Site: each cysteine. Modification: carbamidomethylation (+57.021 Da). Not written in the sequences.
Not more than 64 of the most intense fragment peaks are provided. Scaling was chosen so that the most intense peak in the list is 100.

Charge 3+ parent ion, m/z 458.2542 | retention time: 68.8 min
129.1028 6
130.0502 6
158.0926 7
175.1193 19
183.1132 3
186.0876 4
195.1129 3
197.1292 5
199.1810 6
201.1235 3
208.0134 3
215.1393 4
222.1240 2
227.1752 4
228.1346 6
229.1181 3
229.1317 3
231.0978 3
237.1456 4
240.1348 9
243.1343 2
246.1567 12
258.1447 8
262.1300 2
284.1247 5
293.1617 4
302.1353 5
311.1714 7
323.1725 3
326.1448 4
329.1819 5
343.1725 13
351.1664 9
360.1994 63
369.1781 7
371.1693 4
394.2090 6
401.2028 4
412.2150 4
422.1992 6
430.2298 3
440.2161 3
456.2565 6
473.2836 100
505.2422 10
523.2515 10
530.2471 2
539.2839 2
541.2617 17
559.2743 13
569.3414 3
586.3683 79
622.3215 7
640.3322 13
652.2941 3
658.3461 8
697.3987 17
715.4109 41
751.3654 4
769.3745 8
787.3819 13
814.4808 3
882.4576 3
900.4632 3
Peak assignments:
y1 +R 175.1193
y2 +A 246.1567
y3 +N 360.1994
y4 +L 473.2836
y4 2+ 237.1456
y5 +L 586.3683
y6 +E 715.4109
y7 +V 814.4808
b2 +EK 258.1447
b3 +A 329.1819
b4 +T 430.2298
b5 +E 559.2743
b6 +V 658.3461
b7 +E 787.3819
b8 +L 900.4632
y1-NH3 158.0926
y2-NH3 229.1317
y3-NH3 343.1725
y4-NH3 456.2565
y5-NH3 569.3414
y6-H2O 697.3987
b2-H2O 240.1348
b3-H2O 311.1714
b4-H2O 412.2150
b5-H2O 541.2617
b6-H2O 640.3322
b7-H2O 769.3745
b8-H2O 882.4576
internal-NA 186.0876
internal-LL-CO 199.1810
internal-EV-CO 201.1235
internal-EL-CO 215.1393
internal-LL 227.1752
internal-LN 228.1346
internal-EV 229.1181
internal-TE 231.0978
internal-EL 243.1343
internal-ATE-H2O 284.1247
internal-ATE 302.1353
internal-ATEV 401.2028
Best match: EKATEVELLNAR
Probability: 0.99
Mods: none
Elemental formula: C58H101N17O21
Species: Homo sapiens
Precursor neutral mass: 1371.741 Da
Order not shown by the fragments: E1-K2

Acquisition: The sample comes from Homo sapiens. Protease for the digest: trypsin. Method used for fragmentation: HCD.